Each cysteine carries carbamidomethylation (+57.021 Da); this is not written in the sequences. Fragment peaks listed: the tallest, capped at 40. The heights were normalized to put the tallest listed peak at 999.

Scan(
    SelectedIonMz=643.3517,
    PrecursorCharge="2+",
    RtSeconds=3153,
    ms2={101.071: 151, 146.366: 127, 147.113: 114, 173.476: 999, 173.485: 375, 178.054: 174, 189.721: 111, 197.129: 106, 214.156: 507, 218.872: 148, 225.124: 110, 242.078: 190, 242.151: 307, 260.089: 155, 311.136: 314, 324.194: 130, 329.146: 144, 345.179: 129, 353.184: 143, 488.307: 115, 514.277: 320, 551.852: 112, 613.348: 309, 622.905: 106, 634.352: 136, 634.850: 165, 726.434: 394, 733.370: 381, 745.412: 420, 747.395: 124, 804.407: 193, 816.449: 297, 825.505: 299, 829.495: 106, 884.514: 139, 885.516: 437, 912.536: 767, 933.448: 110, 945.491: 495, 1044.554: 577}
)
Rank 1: QLVEAGAEVEIK
Confidence: very high
Molecular formula: C56H96N14O20; Monoisotopic mass: 1284.6925 Da; Precursor error: -2.9 ppm; Matched intensity: 35%; Cleavages seen: 6 of 11; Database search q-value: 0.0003; Protein: Large ribosomal subunit protein bL12 (rplL, Q727C8); Protein positions: 116-127; Taxon: Nitratidesulfovibrio vulgaris; Residues the ladder does not order: Q1-L2, G6-E8, V9-I11
Fragment annotation: 147.113 = y(1) | 488.307 = y(4) | 745.412 = y(7) | 816.449 = y(8) | 945.491 = y(9) | 1044.554 = y(10) | 242.151 = b(2) | 225.124 = b(2)-17 | 324.194 = b(3)-17 | 101.071 = a(1) | 214.156 = a(2) | 634.352 = precursor-18^2 | 329.146 = int. EAGA | 634.850 = precursor-18^2 iso1

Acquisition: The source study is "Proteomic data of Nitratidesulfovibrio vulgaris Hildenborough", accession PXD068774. The sample was taken from Nitratidesulfovibrio vulgaris str. Hildenborough. Sample conditions: strain: Hildenborough DSM 644; material: whole cell pellet; treatment: no sulfamethoxazole; dose: 0 µM; medium: hydrogen, acetate, sulfate; time: day 31, late stationary phase; extract: tryptic digest of crude extract. Proteolytic enzyme: trypsin. Instrument and fragmentation method: Orbitrap Fusion, HCD.